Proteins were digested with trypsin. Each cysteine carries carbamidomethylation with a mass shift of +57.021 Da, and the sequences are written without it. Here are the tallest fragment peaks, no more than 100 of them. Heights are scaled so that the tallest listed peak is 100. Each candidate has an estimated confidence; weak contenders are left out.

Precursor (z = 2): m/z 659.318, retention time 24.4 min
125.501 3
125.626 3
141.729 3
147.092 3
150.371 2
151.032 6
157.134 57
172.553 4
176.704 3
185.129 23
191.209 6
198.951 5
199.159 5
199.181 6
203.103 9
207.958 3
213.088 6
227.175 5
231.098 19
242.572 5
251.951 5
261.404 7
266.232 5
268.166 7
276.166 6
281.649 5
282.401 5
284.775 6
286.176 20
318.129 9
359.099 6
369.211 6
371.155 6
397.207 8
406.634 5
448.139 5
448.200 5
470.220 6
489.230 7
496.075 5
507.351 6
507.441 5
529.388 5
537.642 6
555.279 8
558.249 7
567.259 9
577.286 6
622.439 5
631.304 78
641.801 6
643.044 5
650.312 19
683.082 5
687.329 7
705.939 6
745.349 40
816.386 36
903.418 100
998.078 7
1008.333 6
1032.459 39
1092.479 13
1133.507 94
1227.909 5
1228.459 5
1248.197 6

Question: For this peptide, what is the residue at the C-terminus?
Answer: Arginine, symbol R.

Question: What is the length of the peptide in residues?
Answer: The peptide is 12 residues long.

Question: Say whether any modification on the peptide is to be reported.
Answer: None.

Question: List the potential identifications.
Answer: AITESANPEETR
Posterior probability: 0.99

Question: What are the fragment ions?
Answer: a2 (157.134); b2 (185.129); TE-CO internal (203.103); TE-H2O internal (213.088); TE internal (231.098); b3-H2O (268.166); y2 (276.166); b3 (286.176); TES internal (318.129); b4-H2O (397.207); b6-H2O (555.279); y10-H2O²⁺ (558.249); y10²⁺ (567.259); y5 (631.304); parent-H2O²⁺ (650.312); b7 (687.329); y6 (745.349); y7 (816.386); y8 (903.418); y9 (1032.459); y10 (1133.507)